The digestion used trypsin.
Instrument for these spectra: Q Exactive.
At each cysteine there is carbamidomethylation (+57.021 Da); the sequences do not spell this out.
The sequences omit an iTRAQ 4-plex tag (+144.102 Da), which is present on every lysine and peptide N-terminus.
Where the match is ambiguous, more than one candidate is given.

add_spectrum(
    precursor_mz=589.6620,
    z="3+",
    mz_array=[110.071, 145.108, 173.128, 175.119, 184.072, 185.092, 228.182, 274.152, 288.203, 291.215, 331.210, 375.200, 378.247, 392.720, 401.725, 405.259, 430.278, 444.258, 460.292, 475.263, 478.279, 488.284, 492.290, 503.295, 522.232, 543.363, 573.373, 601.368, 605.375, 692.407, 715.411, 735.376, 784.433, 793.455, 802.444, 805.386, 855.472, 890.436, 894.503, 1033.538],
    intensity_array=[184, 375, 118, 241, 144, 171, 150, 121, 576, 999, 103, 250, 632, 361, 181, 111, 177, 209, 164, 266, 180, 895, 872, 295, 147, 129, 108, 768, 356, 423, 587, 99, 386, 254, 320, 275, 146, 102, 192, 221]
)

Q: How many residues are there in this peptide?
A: Residues: 14.

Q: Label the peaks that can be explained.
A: y1 +K at 291.215; y2 +S at 378.247; y3 +N at 492.290; y4 +L at 605.375; y5 +S at 692.407; y6 +T at 793.455; y7 +T at 894.503; b1 +E at 274.152; b2 +T at 375.200; b3 +L at 488.284; b4 +L at 601.368; b5 +N at 715.411; b6 +S at 802.444; y3-NH3 at 475.263; b6-H2O at 784.433; b7-H2O at 855.472; a3 at 460.292; a4 at 573.373; tag ion at 145.108

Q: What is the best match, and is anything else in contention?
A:
  ETLLNSATTSLNSK [0.99]

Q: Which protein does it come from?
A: T-complex protein 1 subunit delta (Cct4, P80315), residues 161 to 174.

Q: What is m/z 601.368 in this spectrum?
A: What appears at m/z 601.368 is b4, namely the first 4 residues (ETLL), charge 1+.